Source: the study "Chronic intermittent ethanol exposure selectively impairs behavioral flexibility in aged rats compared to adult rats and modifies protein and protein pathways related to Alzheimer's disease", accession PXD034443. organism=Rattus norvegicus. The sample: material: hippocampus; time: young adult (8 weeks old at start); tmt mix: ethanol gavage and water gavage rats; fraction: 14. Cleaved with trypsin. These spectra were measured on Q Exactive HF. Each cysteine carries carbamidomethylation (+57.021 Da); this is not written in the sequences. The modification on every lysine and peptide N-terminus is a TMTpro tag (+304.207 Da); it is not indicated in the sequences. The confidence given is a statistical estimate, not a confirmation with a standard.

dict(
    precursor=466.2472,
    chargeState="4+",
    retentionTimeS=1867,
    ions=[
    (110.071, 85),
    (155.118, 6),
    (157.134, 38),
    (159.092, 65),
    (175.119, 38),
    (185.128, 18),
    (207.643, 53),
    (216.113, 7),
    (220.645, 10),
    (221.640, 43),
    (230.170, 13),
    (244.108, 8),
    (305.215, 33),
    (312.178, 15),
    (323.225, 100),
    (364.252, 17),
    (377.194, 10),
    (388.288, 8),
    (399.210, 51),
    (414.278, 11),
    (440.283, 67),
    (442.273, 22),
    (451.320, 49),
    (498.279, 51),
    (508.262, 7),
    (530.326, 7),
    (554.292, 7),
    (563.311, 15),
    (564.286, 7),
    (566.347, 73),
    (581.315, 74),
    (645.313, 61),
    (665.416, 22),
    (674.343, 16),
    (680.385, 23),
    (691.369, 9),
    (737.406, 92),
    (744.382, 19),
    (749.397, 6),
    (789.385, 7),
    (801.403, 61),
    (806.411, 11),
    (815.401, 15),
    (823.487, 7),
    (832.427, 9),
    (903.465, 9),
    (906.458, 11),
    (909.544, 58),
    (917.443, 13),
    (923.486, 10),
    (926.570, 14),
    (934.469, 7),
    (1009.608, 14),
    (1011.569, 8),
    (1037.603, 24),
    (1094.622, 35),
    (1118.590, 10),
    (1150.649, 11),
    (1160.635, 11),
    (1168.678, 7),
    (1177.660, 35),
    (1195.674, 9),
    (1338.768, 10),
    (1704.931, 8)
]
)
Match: LAQSNGWGVM(+15.99)VSHR
Assignment confidence: firm
Other candidates: none
Mods: oxidation on M10 | Molecular formula: C74[13C]7H129N23[15N]2O23S | Calculated mass: 1860.9589 Da | Precursor mass error: +0.4 ppm | Observed mass: 1860.960 Da
Ions assigned: y1 at 175.119, y2 at 312.178, y3 at 399.210, y4 at 498.279, y5 at 645.313, y6 at 744.382, y7 at 801.403, b8 at 1118.590, y5-CH4SO at 581.315, y6-CH4SO at 680.385, y7-CH4SO at 737.406, y8-CH4SO at 923.486, Imm-H at 110.071, Imm-W at 159.092, tag ion at 305.215